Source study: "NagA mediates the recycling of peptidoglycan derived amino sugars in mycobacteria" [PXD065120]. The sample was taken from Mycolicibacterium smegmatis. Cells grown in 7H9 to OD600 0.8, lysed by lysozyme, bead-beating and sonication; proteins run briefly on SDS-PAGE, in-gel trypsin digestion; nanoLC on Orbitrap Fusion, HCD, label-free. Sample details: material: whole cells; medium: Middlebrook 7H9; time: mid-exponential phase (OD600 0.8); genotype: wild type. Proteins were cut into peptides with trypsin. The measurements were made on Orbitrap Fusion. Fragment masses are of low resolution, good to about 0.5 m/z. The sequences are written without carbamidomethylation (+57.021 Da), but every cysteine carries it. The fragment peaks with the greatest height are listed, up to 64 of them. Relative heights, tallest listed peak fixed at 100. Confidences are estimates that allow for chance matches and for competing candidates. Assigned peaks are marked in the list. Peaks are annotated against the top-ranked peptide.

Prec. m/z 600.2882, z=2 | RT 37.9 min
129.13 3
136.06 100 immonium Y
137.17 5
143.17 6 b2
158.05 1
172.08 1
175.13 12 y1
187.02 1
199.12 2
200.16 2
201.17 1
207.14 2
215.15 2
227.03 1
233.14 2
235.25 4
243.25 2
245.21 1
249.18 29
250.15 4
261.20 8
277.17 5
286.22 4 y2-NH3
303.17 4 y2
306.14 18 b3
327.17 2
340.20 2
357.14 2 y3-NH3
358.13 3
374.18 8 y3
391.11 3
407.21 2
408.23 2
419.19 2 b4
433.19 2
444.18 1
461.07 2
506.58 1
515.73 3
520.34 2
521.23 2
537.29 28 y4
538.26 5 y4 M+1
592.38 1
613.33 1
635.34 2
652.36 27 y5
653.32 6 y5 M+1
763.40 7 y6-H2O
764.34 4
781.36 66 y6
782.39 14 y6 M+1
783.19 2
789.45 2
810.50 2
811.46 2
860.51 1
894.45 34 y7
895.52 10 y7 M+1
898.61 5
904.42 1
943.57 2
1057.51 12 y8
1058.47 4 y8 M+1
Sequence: AAYIEDYAQR
Certainty: 99%
PTMs: none | Chemical formula: C53H78N14O18 | Precursor mass error: -0.0 ppm | Intensity explained: 74% | Protein match: Putative Rieske 2Fe-2S iron-sulfur protein MSMEG_6410/MSMEI_6242 (MSMEG_6410, A0R635) | Species: Mycolicibacterium smegmatis | Order not fixed by the main ion series: none